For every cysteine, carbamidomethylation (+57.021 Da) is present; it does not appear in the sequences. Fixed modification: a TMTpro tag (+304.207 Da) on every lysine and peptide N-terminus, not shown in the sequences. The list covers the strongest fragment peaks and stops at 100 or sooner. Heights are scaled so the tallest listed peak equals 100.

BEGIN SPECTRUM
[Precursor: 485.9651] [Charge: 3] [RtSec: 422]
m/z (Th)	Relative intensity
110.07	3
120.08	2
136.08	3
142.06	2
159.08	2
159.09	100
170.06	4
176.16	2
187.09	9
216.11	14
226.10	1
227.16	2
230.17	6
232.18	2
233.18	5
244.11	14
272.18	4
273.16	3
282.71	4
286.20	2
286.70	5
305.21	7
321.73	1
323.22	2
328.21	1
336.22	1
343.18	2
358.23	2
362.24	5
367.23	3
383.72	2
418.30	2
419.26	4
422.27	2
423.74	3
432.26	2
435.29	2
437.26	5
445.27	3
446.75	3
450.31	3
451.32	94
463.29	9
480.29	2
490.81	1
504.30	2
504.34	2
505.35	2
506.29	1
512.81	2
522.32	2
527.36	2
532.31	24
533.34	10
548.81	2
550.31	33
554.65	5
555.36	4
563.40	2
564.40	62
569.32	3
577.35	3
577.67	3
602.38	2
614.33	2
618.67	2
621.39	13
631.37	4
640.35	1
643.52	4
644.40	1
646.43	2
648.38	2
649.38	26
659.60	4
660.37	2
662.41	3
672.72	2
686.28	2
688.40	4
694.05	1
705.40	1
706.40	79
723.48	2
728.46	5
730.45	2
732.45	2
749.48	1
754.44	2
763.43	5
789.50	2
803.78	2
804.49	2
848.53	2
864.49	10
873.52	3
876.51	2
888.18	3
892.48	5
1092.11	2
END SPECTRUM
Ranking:
#1 GTSVGWLK: high, 99%
Molecular formula: C55[13C]14H112N12[15N]4O17; Calculated mass: 1454.8742 Da; Intensity explained: 73%; Bonds covered: 7 of 7; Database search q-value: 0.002; Protein: Choline dehydrogenase, mitochondrial (CHDH, Q8NE62)
Labelled peaks: Imm-W at 159.09, internal-GW-CO at 216.11, internal-GW at 244.11, y2++ at 282.71, tag ion at 305.21, internal-VGW at 343.18, b1 at 362.24, y3-NH3++ at 367.23, a2 at 435.29, b2-H2O at 445.27, y1 at 451.32, b2 at 463.29, precursor-NH3+++ at 480.29, a3 at 522.32, b3-H2O at 532.31, b3 at 550.31, y2 at 564.40, a4 at 621.39, b4-H2O at 631.37, b4 at 649.38, b5-H2O at 688.40, b5 at 706.40, y4-H2O at 789.50, a6 at 864.49, b6 at 892.48

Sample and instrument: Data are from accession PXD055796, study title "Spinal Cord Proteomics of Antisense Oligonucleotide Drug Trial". Source species: Homo sapiens. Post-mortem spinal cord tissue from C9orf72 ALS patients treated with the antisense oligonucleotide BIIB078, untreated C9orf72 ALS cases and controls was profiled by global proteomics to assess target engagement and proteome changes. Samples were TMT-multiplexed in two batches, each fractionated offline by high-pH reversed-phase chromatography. Conditions of this sample: run type: fraction series; material: spinal cord tissue; extract: high-pH reversed-phase peptide fraction; fraction: 24. Protein digestion was performed with trypsin. Setup: Orbitrap Astral, HCD.